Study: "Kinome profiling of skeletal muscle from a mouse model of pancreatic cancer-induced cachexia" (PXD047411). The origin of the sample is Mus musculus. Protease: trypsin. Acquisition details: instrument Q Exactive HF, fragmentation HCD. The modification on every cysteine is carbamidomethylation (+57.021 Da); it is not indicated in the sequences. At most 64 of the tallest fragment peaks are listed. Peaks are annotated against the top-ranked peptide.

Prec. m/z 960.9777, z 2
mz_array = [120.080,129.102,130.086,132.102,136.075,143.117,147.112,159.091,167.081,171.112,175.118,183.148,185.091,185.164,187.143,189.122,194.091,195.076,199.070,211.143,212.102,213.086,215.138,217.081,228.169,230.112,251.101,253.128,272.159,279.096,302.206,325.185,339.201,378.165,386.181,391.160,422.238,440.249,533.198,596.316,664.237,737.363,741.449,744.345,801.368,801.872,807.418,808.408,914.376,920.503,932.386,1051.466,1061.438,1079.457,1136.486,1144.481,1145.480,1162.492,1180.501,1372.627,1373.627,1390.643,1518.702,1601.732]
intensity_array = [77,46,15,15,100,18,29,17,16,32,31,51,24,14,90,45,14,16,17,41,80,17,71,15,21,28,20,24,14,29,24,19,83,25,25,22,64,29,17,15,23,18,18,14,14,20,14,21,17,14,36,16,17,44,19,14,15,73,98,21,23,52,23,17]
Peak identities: {"y1 +L": 132.102, "y2 +G": 189.122, "y3 +L": 302.206, "y7": 741.449, "b2 +ES": 217.081, "b8": 932.386, "b9 +F": 1079.457, "b10 +T": 1180.501, "b12 +PL": 1390.643, "b13 +Q": 1518.702, "y2-18": 171.112, "b2-18": 199.070, "b5-18": 533.198, "b6-18": 664.237, "b8-18": 914.376, "b9-18": 1061.438, "b10-18": 1162.492, "b12-18": 1372.627, "b12-17": 1373.627, "b14-18": 1601.732, "b14-18^2": 801.368, "b14-17^2": 801.872, "a9": 1051.466, "int(PL-28)": 183.148, "int(TL-28)": 187.143, "int(PL)": 211.143, "int(QT-18)": 212.102, "int(TL)": 215.138, "int(QT)": 230.112, "int(TLG)": 272.159, "int(PLQ)": 339.201, "int(HFT)": 386.181, "int(TPLQ)": 440.249, "immonium F": 120.080, "immonium Y": 136.075}
Call: ESGYNMIHFTPLQTLGL 99%
Modified residues: none
Chemical formula: C87H133N21O26S
Share of listed intensity explained: 69%
Bonds covered: 9 of 16
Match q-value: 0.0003
Neutral mass: 1919.941 Da
Cleavage: one end was not made by the enzyme
Stretches of unproven order: E1-S2, G3-H8, P11-L12